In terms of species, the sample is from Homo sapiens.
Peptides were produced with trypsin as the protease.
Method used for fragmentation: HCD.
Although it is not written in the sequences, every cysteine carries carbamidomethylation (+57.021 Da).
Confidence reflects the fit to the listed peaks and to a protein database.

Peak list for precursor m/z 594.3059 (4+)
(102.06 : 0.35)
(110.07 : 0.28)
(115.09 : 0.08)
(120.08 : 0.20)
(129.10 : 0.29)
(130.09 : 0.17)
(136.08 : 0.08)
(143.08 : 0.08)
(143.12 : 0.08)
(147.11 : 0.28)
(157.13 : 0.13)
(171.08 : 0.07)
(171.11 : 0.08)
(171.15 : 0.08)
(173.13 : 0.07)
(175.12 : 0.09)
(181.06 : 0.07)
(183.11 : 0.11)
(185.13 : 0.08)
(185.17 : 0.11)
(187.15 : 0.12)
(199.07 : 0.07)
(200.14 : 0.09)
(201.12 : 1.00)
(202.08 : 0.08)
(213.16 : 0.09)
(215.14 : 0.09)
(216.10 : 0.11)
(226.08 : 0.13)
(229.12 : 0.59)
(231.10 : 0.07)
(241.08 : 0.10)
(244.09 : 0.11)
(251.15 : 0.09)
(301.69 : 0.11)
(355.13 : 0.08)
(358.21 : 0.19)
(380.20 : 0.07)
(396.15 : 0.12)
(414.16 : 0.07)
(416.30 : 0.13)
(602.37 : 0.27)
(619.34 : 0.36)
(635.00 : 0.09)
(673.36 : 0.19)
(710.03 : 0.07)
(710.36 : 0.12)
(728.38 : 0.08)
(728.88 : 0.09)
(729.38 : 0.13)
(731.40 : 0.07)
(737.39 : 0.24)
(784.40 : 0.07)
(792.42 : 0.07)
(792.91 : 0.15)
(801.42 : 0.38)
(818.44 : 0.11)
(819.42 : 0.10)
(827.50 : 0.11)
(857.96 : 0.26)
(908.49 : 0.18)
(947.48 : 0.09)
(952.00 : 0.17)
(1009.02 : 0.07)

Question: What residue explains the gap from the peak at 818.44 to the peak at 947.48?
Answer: Gap of 129.04 observed, consistent with residue mass 129.04 for glutamate (E).

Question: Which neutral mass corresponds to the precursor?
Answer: Take the m/z, subtract 1.00728, multiply what remains by 4, and you get 2373.194 Da.

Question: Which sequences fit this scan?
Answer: VEENSTLQQRLEESEGELRK [0.99]

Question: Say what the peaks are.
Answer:
  147.11 y1
  416.30 y3
  602.37 y5
  301.69 y5 2+
  818.44 y7
  947.48 y8
  673.36 y11 2+
  737.39 y12 2+
  801.42 y13 2+
  857.96 y14 2+
  908.49 y15 2+
  952.00 y16 2+
  635.00 y16 3+
  1009.02 y17 2+
  229.12 b2
  129.10 y1-H2O
  130.09 y1-NH3
  200.14 y3-NH3 2+
  728.38 y12-H2O 2+
  728.88 y12-NH3 2+
  792.42 y13-H2O 2+
  792.91 y13-NH3 2+
  201.12 a2
  187.15 int(TL-CO)
  202.08 int(NS)
  215.14 int(TL)
  216.10 int(EN-CO)
  226.08 int(EN-H2O)
  244.09 int(EN)
  102.06 imm. E
  729.38 y12-NH3 2+ isotope

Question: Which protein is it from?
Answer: Cingulin-like protein 1 (CGNL1, Q0VF96), residues 662 to 681.

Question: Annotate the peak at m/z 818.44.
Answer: Peak at m/z 818.44, assigned y7: the last 7 residues (SEGELRK), charge 1+.